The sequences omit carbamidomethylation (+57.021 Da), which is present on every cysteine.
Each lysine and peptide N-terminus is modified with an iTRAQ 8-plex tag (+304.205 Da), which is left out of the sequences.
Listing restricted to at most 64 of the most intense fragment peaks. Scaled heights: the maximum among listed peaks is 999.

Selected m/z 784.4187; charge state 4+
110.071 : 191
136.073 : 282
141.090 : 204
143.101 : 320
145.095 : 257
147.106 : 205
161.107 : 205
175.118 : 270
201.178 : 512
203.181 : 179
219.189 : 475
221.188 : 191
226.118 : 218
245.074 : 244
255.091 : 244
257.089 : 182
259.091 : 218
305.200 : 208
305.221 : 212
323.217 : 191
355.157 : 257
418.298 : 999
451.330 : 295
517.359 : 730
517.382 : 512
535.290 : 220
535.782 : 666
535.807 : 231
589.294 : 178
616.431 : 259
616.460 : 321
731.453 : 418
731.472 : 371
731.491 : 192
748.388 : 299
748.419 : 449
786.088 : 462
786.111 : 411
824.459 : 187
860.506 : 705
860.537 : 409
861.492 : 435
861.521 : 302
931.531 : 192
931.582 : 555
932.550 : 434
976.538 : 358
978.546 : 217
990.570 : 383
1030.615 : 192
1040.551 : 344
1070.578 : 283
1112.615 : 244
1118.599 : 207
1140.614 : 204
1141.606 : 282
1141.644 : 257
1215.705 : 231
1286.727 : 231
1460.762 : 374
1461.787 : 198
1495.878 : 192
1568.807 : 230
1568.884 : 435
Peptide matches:
1. LVVDEAVNDDNSVVALHPDTM(+15.99)EK, probability 90%
Modifications: oxidation on M21
Monoisotopic mass: 3133.6063 Da
Precursor mass error: +12.6 ppm
Explained intensity: 21%
Bond coverage: 9 of 22
Neutral mass: 3133.646 Da
Order not fixed by the main ion series: N8-V13, V14-L16, H17-K23
Peaks accounted for:
110.071 : 191 immonium H
136.073 : 282 unassigned
141.090 : 204 unassigned
143.101 : 320 unassigned
145.095 : 257 unassigned
147.106 : 205 unassigned
161.107 : 205 unassigned
175.118 : 270 unassigned
201.178 : 512 unassigned
203.181 : 179 unassigned
219.189 : 475 unassigned
221.188 : 191 unassigned
226.118 : 218 unassigned
245.074 : 244 unassigned
255.091 : 244 unassigned
257.089 : 182 unassigned
259.091 : 218 unassigned
305.200 : 208 unassigned
305.221 : 212 unassigned
323.217 : 191 unassigned
355.157 : 257 unassigned
418.298 : 999 b1
451.330 : 295 unassigned
517.359 : 730 b2
517.382 : 512 unassigned
535.290 : 220 unassigned
535.782 : 666 unassigned
535.807 : 231 unassigned
589.294 : 178 y7++
616.431 : 259 b3
616.460 : 321 unassigned
731.453 : 418 b4
731.472 : 371 unassigned
731.491 : 192 unassigned
748.388 : 299 unassigned
748.419 : 449 unassigned
786.088 : 462 unassigned
786.111 : 411 unassigned
824.459 : 187 unassigned
860.506 : 705 b5
860.537 : 409 unassigned
861.492 : 435 unassigned
861.521 : 302 unassigned
931.531 : 192 b6
931.582 : 555 unassigned
932.550 : 434 unassigned
976.538 : 358 unassigned
978.546 : 217 unassigned
990.570 : 383 unassigned
1030.615 : 192 b7
1040.551 : 344 unassigned
1070.578 : 283 unassigned
1112.615 : 244 unassigned
1118.599 : 207 unassigned
1140.614 : 204 unassigned
1141.606 : 282 unassigned
1141.644 : 257 unassigned
1215.705 : 231 unassigned
1286.727 : 231 unassigned
1460.762 : 374 y10
1461.787 : 198 unassigned
1495.878 : 192 unassigned
1568.807 : 230 unassigned
1568.884 : 435 unassigned

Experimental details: Taxon: Arachis hypogaea. Conditions of this sample: run type: fraction series; material: shell; extract: high-pH reversed-phase peptide fraction; itraq channels: mixed treatment conditions. The enzyme used for digestion was trypsin. Acquisition was done on TripleTOF 5600.